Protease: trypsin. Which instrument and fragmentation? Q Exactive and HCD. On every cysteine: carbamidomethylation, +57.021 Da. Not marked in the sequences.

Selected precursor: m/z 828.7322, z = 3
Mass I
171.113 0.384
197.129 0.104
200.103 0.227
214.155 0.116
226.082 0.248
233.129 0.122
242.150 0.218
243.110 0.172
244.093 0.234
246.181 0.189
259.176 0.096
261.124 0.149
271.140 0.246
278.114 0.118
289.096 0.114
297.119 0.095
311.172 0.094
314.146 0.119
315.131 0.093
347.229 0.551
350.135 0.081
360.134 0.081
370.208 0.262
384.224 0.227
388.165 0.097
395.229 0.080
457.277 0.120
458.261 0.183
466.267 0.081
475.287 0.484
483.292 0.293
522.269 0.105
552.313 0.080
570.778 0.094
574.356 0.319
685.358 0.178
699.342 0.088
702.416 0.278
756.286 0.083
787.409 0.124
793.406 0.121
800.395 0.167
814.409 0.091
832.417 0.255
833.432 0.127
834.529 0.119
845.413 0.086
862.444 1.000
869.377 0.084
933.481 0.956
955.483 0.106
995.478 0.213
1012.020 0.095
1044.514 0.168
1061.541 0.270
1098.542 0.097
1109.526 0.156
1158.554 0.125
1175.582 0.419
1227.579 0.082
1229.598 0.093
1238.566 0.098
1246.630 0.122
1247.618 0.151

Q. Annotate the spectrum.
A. 246.181 -> y2 | 347.229 -> y3 | 475.287 -> y4 | 574.356 -> y5 | 702.416 -> y6 | 862.444 -> y7 | 933.481 -> y8 | 1061.541 -> y9 | 1175.582 -> y10 | 1246.630 -> y11 | 171.113 -> b2 | 242.150 -> b3 | 370.208 -> b4 | 483.292 -> b5 | 685.358 -> b7 | 832.417 -> b8 | 995.478 -> b9 | 1109.526 -> b10 | 1238.566 -> b11 | 457.277 -> y4-H2O | 458.261 -> y4-NH3 | 845.413 -> y7-NH3 | 1044.514 -> y9-NH3 | 522.269 -> y9-H2O^2 | 1158.554 -> y10-NH3 | 1229.598 -> y11-NH3 | 466.267 -> b5-NH3 | 552.313 -> b6-H2O | 814.409 -> b8-H2O | 214.155 -> a3 | 200.103 -> internal AQ | 226.082 -> internal NE-H2O | 243.110 -> internal NQ | 244.093 -> internal NE | 271.140 -> internal AAQ | 278.114 -> internal YN | 289.096 -> internal CQ | 297.119 -> internal NEA-H2O | 314.146 -> internal ANQ | 315.131 -> internal NEA | 350.135 -> internal SDF | 360.134 -> internal QAC | 384.224 -> internal AAQL | 388.165 -> internal CQV

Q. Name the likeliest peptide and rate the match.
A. VAAQLSDFYNEANQACQVQTVK - secure

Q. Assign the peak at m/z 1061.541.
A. Ion: y9. m/z: 1061.541. Corresponds to the last 9 residues (QACQVQTVK), charge 1+.